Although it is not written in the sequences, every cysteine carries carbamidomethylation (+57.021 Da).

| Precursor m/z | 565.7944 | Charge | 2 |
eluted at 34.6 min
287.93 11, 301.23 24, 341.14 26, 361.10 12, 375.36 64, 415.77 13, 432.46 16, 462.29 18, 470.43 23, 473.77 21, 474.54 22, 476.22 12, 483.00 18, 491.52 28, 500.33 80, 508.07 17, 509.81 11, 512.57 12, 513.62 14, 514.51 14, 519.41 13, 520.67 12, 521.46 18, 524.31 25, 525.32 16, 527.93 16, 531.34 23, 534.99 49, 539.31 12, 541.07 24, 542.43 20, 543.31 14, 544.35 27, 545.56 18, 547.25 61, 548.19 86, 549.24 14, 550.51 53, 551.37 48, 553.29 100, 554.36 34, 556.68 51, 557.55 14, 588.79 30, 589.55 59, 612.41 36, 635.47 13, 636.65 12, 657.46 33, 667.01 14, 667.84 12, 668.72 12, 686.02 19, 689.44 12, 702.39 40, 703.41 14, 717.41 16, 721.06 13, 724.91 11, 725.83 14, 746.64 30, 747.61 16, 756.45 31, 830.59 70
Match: NGEQLDVSRL
Estimated confidence: high, 99%
Calculated mass: 1129.5728 Da
Bonds covered: 5 of 9
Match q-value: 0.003
Peptide ends: one end was not made by the enzyme
Order not shown by the fragments: N1-E3, S8-L10
Ion assignments: {"b3": 301.23, "y3": 375.36, "y4": 474.54, "b5-H2O": 524.31, "b5": 542.43, "precursor-H2O^2+": 556.68, "y5": 589.55, "b6": 657.46, "y6": 702.39, "y6 isotope": 703.41, "b7": 756.45, "y7": 830.59}

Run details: The analysed material came from Verticillium longisporum. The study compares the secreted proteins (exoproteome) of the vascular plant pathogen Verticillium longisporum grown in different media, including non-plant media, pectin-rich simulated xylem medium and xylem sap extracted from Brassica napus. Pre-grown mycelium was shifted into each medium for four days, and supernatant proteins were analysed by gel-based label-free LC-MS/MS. Sample conditions: strain: Vl43; material: culture supernatant (exoproteome); medium: simulated xylem medium; time: 4 days in test medium after 4 days pre-culture. Protease: trypsin. Acquisition: CID on LTQ Orbitrap Velos. Fragment masses are of low resolution, good to about 0.5 m/z.